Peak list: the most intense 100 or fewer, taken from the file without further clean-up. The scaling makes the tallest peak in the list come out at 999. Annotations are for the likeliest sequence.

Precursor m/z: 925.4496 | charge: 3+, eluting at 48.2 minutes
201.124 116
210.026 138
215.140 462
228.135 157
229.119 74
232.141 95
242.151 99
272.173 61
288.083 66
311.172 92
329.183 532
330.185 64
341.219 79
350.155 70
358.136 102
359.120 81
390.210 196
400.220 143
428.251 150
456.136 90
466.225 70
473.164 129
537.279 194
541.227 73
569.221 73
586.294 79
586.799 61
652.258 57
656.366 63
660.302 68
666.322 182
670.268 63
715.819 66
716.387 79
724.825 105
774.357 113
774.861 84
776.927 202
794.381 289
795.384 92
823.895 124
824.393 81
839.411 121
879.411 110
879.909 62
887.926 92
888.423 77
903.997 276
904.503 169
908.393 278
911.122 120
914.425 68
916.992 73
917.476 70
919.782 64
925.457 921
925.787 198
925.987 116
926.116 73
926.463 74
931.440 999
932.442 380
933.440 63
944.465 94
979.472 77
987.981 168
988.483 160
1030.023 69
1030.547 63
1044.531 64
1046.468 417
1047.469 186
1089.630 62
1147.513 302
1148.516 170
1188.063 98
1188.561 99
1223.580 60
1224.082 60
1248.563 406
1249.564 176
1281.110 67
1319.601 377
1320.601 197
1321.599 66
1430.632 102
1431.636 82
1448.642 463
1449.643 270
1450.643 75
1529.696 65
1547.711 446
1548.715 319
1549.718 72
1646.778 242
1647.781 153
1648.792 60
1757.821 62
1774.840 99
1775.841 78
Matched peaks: 232.141 y2 +GR, 390.210 y4 +GT, 537.279 y5 +F, 666.322 y6 +E, 794.381 y7 +Q, 931.440 y8 +H, 466.225 y8 2+, 1046.468 y9 +N(deam), 1147.513 y10 +T, 1248.563 y11 +T, 1319.601 y12 +A, 660.302 y12 2+, 1448.642 y13 +E, 724.825 y13 2+, 1547.711 y14 +V, 774.357 y14 2+, 1646.778 y15 +V, 823.895 y15 2+, 1774.840 y16 +Q, 887.926 y16 2+, 944.465 y17 2+ +L, 987.981 y18 2+ +S, 1044.531 y19 2+ +I, 1188.063 y22 2+ +GDD, 1223.580 y23 2+ +A, 215.140 b2 +TL, 329.183 b3 +N, 400.220 b4 +A, 1430.632 y13-H2O, 715.819 y13-H2O 2+, 1529.696 y14-H2O, 1757.821 y16-NH3, 879.411 y16-NH3 2+, 979.472 y18-NH3 2+, 311.172 b3-H2O, 670.268 b7-NH3, 201.124 int. IS, 228.135 int. LN, 229.119 int. DI, 242.151 int. LQ, 288.083 int. GDD, 341.219 int. LQV, 358.136 int. NAGD, 359.120 int. AGDD, 428.251 int. SLQV, 330.185 b3 isotope, 774.861 y14 2+ isotope, 795.384 y7 isotope, 824.393 y15 2+ isotope, 879.909 y16-NH3 2+ isotope, 888.423 y16 2+ isotope, 932.442 y8 isotope, 933.440 y8 2nd isotope, 988.483 y18 2+ isotope, 1047.469 y9 isotope, 1148.516 y10 isotope, 1188.561 y22 2+ isotope, 1224.082 y23 2+ isotope, 1249.564 y11 isotope, 1320.601 y12 isotope, 1321.599 y12 2nd isotope, 1431.636 y13-H2O isotope, 1449.643 y13 isotope, 1450.643 y13 2nd isotope, 1548.715 y14 isotope, 1549.718 y14 2nd isotope, 1647.781 y15 isotope, 1648.792 y15 2nd isotope, 1775.841 y16 isotope
Best hit: TLNAGDDISLQVVEATTN(deam)HQEFGTGR [almost certain, 99%]
Modifications: deamidation on N18
Precursor mass error: +4.1 ppm
Matched intensity: 74%
Source protein: Uncharacterized protein (NITINOP_2473, A0A0S4KTS7)
Position in protein: 120-145
Measured neutral mass: 2773.327 Da
Order not shown by the fragments: T1-L2, G5-D7, G23-T24, G25-R26

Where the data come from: The sample originates from Candidatus Nitrospira inopinata. For digestion, trypsin was used. Instrument used: Q Exactive HF. Fragmentation used: HCD.